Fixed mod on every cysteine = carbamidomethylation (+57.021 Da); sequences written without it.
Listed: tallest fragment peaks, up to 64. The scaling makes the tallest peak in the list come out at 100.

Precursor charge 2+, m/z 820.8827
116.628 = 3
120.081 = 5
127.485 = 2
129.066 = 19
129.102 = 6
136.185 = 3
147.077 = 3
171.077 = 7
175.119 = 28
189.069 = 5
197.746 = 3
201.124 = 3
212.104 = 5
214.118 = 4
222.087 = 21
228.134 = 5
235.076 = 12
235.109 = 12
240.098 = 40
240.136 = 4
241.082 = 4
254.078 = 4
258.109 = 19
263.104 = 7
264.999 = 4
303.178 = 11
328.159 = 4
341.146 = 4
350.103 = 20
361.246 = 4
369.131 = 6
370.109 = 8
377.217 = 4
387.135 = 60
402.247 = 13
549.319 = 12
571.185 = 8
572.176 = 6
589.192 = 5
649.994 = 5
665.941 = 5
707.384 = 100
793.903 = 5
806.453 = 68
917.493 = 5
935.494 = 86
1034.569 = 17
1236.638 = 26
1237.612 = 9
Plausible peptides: {"EQM[+15.9949]SDVEVGTFVQR": "near certain"}
Modifications: oxidation on M3 | Formula: C68H109N19O26S | Mass error: -0.2 ppm | Explained intensity: 75% | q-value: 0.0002 | From protein: Enoyl-CoA hydratase domain-containing protein 2, mitochondrial (Echdc2, Q3TLP5) | Location: 104-117 | Species: Mus musculus
Peak labels: [(175.119, "y1"), (303.178, "y2"), (402.247, "y3"), (549.319, "y4"), (707.384, "y6"), (806.453, "y7"), (935.494, "y8"), (1034.569, "y9"), (1236.638, "y11"), (258.109, "b2"), (917.493, "y8-H2O"), (240.098, "b2-H2O"), (241.082, "b2-NH3"), (341.146, "b3-CH4SO"), (387.135, "b3-H2O"), (589.192, "b5-H2O"), (228.134, "int VQ"), (235.076, "int M[+15.9949]S"), (350.103, "int M[+15.9949]SD"), (120.081, "imm F")]

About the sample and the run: Origin (species): Mus musculus. Protease used: trypsin. The peptides were measured on Q Exactive. Charge deconvolution was applied to those fragments whose charge was readable.